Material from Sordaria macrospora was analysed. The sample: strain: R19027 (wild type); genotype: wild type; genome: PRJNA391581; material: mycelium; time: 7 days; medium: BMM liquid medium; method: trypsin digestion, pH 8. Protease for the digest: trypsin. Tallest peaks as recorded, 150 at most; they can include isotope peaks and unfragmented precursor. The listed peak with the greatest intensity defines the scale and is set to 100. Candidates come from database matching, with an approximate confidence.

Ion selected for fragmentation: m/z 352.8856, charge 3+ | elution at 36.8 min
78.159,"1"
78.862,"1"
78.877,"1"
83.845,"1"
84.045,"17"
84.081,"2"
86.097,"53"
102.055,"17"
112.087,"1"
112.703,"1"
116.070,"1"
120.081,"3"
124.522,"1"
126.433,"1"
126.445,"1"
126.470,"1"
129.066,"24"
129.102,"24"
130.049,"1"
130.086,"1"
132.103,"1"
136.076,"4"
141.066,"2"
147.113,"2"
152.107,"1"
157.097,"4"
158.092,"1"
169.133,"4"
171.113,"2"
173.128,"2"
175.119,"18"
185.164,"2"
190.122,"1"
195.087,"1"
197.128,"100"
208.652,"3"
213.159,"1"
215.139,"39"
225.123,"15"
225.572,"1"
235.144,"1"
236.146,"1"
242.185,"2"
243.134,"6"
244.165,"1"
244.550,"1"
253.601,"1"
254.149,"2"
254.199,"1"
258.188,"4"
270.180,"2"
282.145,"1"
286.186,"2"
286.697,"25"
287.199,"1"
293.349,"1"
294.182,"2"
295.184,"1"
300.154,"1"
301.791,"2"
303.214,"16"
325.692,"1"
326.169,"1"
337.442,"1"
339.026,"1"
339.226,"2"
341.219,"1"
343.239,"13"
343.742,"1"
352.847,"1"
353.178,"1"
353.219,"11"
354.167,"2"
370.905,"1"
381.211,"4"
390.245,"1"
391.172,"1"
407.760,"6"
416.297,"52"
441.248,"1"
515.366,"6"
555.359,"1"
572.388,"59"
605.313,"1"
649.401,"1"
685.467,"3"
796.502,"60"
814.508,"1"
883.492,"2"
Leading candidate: EIELGVLKR, confident, 99%
Modifications: none; Error: +1.0 ppm; Species: Sordaria macrospora; Measured neutral mass: 1055.635 Da
Peak labels: 84.05 (imm. E-H2O), 84.08 (imm. K-NH3), 86.10 (imm. L/I), 102.06 (a1+), 112.09 (imm. R-NH3), 129.10 (int. GV-CO), 157.10 (int. GV), 158.09 (y1-NH3+), 171.11 (int. LG), 175.12 (y1+), 185.16 (int. VL-CO), 208.65 (y3++), 213.16 (int. VL), 215.14 (a2+), 225.12 (b2-H2O+), 242.19 (int. LK), 243.13 (b2+), 258.19 (y4++), 270.18 (int. LGV), 282.15 (int. ELG-H2O), 286.19 (y2-NH3+), 286.70 (y5++), 287.20 (y5++ M+1), 300.15 (int. ELG), 303.21 (y2+), 343.24 (y6++), 343.74 (y6++ M+1), 407.76 (y7++), 416.30 (y3+), 515.37 (y4+), 555.36 (y5-NH3+), 572.39 (y5+), 685.47 (y6+), 796.50 (y7-H2O+), 814.51 (y7+)